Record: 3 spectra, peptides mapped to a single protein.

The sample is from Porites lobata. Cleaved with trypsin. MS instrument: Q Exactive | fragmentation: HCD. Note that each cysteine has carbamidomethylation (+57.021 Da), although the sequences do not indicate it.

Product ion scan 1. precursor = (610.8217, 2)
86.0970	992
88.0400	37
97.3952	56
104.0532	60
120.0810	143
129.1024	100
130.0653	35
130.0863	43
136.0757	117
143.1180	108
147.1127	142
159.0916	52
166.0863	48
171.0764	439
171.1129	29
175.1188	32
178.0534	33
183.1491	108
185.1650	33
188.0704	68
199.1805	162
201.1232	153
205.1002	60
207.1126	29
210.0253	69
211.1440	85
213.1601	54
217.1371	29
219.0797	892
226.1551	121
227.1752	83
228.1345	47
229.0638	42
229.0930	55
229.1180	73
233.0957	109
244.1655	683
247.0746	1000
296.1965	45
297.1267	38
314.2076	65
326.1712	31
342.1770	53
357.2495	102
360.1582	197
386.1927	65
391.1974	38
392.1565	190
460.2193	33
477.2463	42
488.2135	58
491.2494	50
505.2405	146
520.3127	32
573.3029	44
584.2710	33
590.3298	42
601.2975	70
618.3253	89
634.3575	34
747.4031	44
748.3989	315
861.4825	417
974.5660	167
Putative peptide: DMILNNYLPK (prob. 99%)
Peaks accounted for: 247.0746 b(2), 86.0970 Imm-L/I, 219.0797 a(2), 244.1655 y(2), 861.4825 y(7), 748.3989 y(6), 360.1582 b(3), 392.1565 internal NNY, 974.5660 y(8), 199.1805 internal IL-CO, 505.2405 internal LNNY, 147.1127 y(1), 226.1551 y(2)-H2O, 136.0757 Imm-Y, 183.1491 internal LP-CO, 357.2495 y(3), 129.1024 y(1)-H2O, 211.1440 internal LP, 227.1752 internal IL, 104.0532 Imm-M, 229.0930 internal NN, 342.1770 internal LNN, 228.1345 internal LN, 130.0863 y(1)-NH3, 229.0638 b(2)-H2O, 391.1974 internal NYL, 88.0400 a(1), 634.3575 y(5), 520.3127 y(4)

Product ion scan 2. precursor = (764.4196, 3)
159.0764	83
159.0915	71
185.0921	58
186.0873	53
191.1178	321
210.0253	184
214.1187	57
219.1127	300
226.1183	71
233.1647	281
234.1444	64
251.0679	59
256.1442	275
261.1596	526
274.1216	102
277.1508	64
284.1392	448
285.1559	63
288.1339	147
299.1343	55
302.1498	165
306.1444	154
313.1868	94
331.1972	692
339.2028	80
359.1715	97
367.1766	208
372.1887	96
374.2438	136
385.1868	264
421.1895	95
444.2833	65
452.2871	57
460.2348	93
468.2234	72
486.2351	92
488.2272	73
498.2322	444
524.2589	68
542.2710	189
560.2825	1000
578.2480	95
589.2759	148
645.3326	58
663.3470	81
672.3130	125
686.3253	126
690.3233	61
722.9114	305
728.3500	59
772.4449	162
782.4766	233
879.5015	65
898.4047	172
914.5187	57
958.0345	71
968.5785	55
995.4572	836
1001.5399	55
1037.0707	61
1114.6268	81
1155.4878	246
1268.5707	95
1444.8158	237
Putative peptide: FASASANVVPLEHSVPGAIIPSK (prob. 99%)
Peaks accounted for: 331.1972 y(3), 191.1178 a(2), 722.9114 y(14)^2, 219.1127 b(2), 1444.8158 y(14), 782.4766 y(8), 772.4449 y(15)^2, 306.1444 b(3), 288.1339 b(3)-H2O, 359.1715 b(4)-H2O, 372.1887 internal SANV, 313.1868 y(3)-H2O, 663.3470 internal PLEHSV, 339.2028 internal PGAI, 226.1183 internal PGA, 958.0345 y(19)^2, 444.2833 y(4), 234.1444 y(2), 285.1559 internal ANV, 1037.0707 y(21)^2, 452.2871 internal PGAII, 914.5187 y(18)^2, 968.5785 y(10)

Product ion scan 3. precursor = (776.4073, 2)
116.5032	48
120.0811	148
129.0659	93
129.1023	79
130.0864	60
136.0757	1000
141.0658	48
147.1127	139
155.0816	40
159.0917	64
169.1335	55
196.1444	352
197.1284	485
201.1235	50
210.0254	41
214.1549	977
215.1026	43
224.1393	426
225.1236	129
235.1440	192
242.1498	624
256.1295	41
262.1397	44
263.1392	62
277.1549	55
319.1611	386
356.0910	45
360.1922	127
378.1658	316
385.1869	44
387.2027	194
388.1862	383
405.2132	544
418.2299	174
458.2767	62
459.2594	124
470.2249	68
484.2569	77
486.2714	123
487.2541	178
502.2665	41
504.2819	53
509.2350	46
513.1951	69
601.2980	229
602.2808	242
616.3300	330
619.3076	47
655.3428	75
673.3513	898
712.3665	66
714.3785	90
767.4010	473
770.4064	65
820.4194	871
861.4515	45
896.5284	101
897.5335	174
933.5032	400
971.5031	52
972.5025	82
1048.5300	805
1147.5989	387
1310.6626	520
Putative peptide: QLYVDIFGPTVGDK (prob. 99%)
Peaks accounted for: 136.0757 Imm-Y, 214.1549 a(2), 673.3513 y(7), 820.4194 y(8), 1048.5300 y(10), 242.1498 b(2), 405.2132 b(3), 1310.6626 y(12), 767.4010 precursor-H2O^2, 224.1393 b(2)-H2O, 933.5032 y(9), 1147.5989 y(11), 319.1611 y(3), 388.1862 b(3)-NH3, 616.3300 y(6), 378.1658 internal YVD, 602.2808 b(5)-NH3, 601.2980 b(5)-H2O, 387.2027 b(3)-H2O, 235.1440 internal YV-CO, 487.2541 b(4)-NH3, 418.2299 y(4), 120.0811 Imm-F, 147.1127 y(1), 225.1236 b(2)-NH3, 486.2714 b(4)-H2O, 714.3785 b(6)-H2O, 129.1023 y(1)-H2O, 655.3428 y(7)-H2O, 470.2249 internal PTVGD, 263.1392 internal YV, 130.0864 y(1)-NH3, 277.1549 internal LY, 504.2819 b(4), 201.1235 internal TV, 619.3076 b(5), 861.4515 b(7)-H2O, 262.1397 y(2), 215.1026 internal VD, 256.1295 internal GPT, 155.0816 internal GP

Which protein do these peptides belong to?
Urease (PLOB_00039705, A0ABN8MXF7).

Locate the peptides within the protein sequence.
FASASANVVPLEHSVPGAIIPSK (123-145), QLYVDIFGPTVGDK (273-286), DMILNNYLPK (799-808).

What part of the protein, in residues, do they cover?
Covered residues: 47/849 (6%).